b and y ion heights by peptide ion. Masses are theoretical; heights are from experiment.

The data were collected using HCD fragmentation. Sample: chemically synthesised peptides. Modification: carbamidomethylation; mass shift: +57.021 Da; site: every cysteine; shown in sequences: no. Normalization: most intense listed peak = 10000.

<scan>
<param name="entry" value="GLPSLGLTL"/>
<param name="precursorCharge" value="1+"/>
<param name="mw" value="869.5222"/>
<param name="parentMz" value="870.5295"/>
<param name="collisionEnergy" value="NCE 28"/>
<MZ>171.113 233.150 268.166 346.234 355.198 403.255 468.282 516.339 525.303 603.371 638.387 700.424 739.435</MZ>
<h>100 700 300 100 2500 100 4399 1000 2800 100 3401 10000 1600</h>
<assignment>"b2" "y2" "b3" "y3" "b4" "y4" "b5" "y5" "b6" "y6" "b7" "y7" "b8"</assignment>
</scan>

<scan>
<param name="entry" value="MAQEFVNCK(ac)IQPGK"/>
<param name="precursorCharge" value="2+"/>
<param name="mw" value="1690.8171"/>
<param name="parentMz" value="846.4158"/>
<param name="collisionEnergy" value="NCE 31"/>
<MZ>147.113 203.085 204.134 301.187 331.143 429.246 460.186 542.330 607.254 706.323 712.435 820.366 872.466 980.396 986.509 1085.577 1150.502 1232.646 1361.688</MZ>
<h>900 800 1500 10000 2600 1400 1200 800 700 500 600 200 1100 200 3501 2400 200 2100 1200</h>
<assignment>"y1" "b2" "y2" "y3" "b3" "y4" "b4" "y5" "b5" "b6" "y6" "b7" "y7" "b8" "y8" "y9" "b9" "y10" "y11"</assignment>
</scan>

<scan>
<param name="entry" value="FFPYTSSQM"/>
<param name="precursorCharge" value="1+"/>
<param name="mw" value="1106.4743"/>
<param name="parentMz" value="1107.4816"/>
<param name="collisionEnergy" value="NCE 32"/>
<MZ>278.117 295.144 365.149 392.197 452.181 656.308 813.345 960.413</MZ>
<h>3601 6401 2200 2100 1000 1100 10000 800</h>
<assignment>"y2" "b2" "y3" "b3" "y4" "b5" "y7" "y8"</assignment>
</scan>

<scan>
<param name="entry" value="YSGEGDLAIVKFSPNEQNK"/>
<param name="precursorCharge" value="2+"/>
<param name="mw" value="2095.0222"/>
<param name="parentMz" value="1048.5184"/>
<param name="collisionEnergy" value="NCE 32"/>
<MZ>147.113 251.103 261.156 389.214 518.257 609.215 632.300 722.299 729.353 744.414 793.336 816.385 906.420 923.471 963.453 1005.489 1091.548 1190.616 1280.652 1303.700 1367.684 1374.738 1487.822 1659.870</MZ>
<h>1000 1666 3167 1666 1500 2500 1000 1000 9331 1333 3167 7666 1500 1166 7002 1166 9834 10000 1833 5669 1500 4834 2167 1166</h>
<assignment>"y1" "b2" "y2" "y3" "y4" "b6" "y5" "b7" "y6" "y13^2" "b8" "y7" "b9" "y17^2" "y8" "b10" "y9" "y10" "b12" "y11" "b13" "y12" "y13" "y15"</assignment>
</scan>

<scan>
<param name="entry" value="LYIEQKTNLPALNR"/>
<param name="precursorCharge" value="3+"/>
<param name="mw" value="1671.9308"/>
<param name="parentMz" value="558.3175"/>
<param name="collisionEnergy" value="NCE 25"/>
<MZ>175.119 277.155 285.672 289.162 342.214 390.239 402.246 473.283 495.766 513.806 519.281 552.308 570.336 577.836 642.357 647.340 683.420 692.895 698.899 780.431 797.463 876.483 898.510 990.525 1026.605 1103.609</MZ>
<h>200 3999 3201 200 200 500 400 800 500 500 300 600 8799 1100 2600 300 300 1400 10000 1801 400 100 700 800 200 600</h>
<assignment>"y1" "b2" "y5^2" "y2" "y6^2" "b3" "y3" "y4" "b8^2" "y9^2" "b4" "b9^2" "y5" "y10^2" "y11^2" "b5" "y6" "b12^2" "y12^2" "y13^2" "y7" "b7" "y8" "b8" "y9" "b9"</assignment>
</scan>

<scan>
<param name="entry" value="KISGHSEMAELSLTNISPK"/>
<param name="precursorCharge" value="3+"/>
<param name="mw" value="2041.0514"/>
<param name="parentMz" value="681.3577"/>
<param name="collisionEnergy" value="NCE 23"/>
<MZ>244.166 331.198 435.711 471.229 486.790 535.750 558.325 592.292 635.808 659.372 692.350 742.874 772.456 799.896 856.438 857.427 859.488 899.954 900.943 941.451 957.485 972.572 1070.494 1101.615 1183.578</MZ>
<h>2000 2500 1000 2500 1000 7500 2000 10000 5000 6499 3000 2000 3000 1000 3000 1500 8501 2500 1500 1000 1000 2500 1500 1000 500</h>
<assignment>"y2" "y3" "b8^2" "b9^2" "y9^2" "b10^2" "y5" "b11^2" "b12^2" "y6" "b13^2" "b14^2" "y7" "b15^2" "b16^2" "y16^2" "y8" "b17^2" "y17^2" "b9" "y18^2" "y9" "b10" "y10" "b11"</assignment>
</scan>

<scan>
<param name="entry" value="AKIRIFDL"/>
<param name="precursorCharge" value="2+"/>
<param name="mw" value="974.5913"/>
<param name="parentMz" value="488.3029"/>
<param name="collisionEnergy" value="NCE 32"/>
<MZ>132.102 200.139 247.129 365.242 422.756 452.784 469.325 582.409 663.382 729.477 776.466 844.504 904.561</MZ>
<h>2800 2300 1600 400 1700 1500 1300 900 2900 1600 10000 3101 400</h>
<assignment>"y1" "b2" "y2" "b6^2" "b7^2" "y7^2" "b4" "b5" "y5" "b6" "y6" "b7" "y7"</assignment>
</scan>

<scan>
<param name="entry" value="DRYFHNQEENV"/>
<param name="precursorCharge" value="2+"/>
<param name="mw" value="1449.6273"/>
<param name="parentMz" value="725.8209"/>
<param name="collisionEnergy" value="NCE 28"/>
<MZ>232.129 272.135 417.188 435.199 481.217 490.214 545.739 582.267 610.260 667.281 719.326 732.316 833.369 869.375 961.427 1016.443 1090.470 1219.513</MZ>
<h>1899 700 800 500 2800 700 5498 2500 10000 9600 5698 800 2600 1700 1801 600 2200 2000</h>
<assignment>"y2" "b2" "b6^2" "b3" "b7^2" "y4" "b8^2" "b4" "b9^2" "b10^2" "b5" "y6" "b6" "y7" "b7" "y8" "b8" "b9"</assignment>
</scan>

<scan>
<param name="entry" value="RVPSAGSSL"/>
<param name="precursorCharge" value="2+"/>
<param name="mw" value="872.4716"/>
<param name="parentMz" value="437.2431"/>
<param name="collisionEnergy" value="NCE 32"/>
<MZ>132.102 219.134 256.153 256.177 284.664 328.180 440.262 511.299 568.320 618.309 655.352 742.384</MZ>
<h>6899 7300 300 2700 900 300 3501 4800 10000 500 7700 5698</h>
<assignment>"y1" "y2" "b5^2" "b2" "b6^2" "b7^2" "b4" "b5" "b6" "y7" "b7" "b8"</assignment>
</scan>

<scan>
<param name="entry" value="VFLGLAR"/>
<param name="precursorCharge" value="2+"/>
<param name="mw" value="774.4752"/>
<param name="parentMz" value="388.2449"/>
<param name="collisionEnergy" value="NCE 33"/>
<MZ>175.119 246.156 247.144 359.240 416.262 529.346 676.414</MZ>
<h>1700 400 1600 400 5698 10000 3401</h>
<assignment>"y1" "y2" "b2" "y3" "y4" "y5" "y6"</assignment>
</scan>

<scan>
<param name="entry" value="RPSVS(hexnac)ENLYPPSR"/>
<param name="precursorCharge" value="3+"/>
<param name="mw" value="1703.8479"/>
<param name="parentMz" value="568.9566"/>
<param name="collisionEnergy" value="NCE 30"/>
<MZ>175.119 228.632 310.164 359.204 456.257 487.233 543.775 619.320 732.404 846.447 859.416 973.458 975.489 1086.543 1249.606</MZ>
<h>400 1801 200 900 10000 100 400 2600 400 100 300 2800 100 2800 400</h>
<assignment>"y1" "y4^2" "y5^2" "y3" "y4" "b7^2" "b8^2" "y5" "y6" "y7" "b6" "b7" "y8" "b8" "b9"</assignment>
</scan>

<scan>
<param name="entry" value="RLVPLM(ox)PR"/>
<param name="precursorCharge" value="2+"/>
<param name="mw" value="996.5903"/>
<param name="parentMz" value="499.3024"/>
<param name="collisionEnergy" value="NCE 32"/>
<MZ>175.119 233.660 270.192 272.172 363.720 369.261 466.314 579.398 629.344 726.433 728.412 841.496</MZ>
<h>6460 1250 2084 4167 833 7290 833 8335 10000 9790 2917 5835</h>
<assignment>"y1" "b4^2" "b2" "y2" "b6^2" "b3" "b4" "b5" "y5" "b6" "y6" "y7"</assignment>
</scan>

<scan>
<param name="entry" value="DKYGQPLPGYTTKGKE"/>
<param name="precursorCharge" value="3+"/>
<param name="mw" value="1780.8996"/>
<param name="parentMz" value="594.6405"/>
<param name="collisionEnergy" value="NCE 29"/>
<MZ>148.060 244.129 276.155 296.640 332.187 333.177 345.166 401.708 407.193 413.719 442.230 450.235 461.272 490.756 562.320 592.273 595.824 663.367 688.364 689.325 769.896 802.409 826.430 883.452 956.484 980.505 1190.642</MZ>
<h>1700 900 100 1100 200 500 3899 600 600 300 300 200 700 7500 900 7900 1200 1400 500 1600 1200 2300 600 1300 300 10000 400</h>
<assignment>"y1" "b2" "y2" "b5^2" "y6^2" "y3" "b6^2" "b7^2" "b3" "y7^2" "y8^2" "b8^2" "y4" "y9^2" "y5" "b5" "y11^2" "y6" "y13^2" "b6" "y14^2" "b7" "y7" "y8" "b9" "y9" "y11"</assignment>
</scan>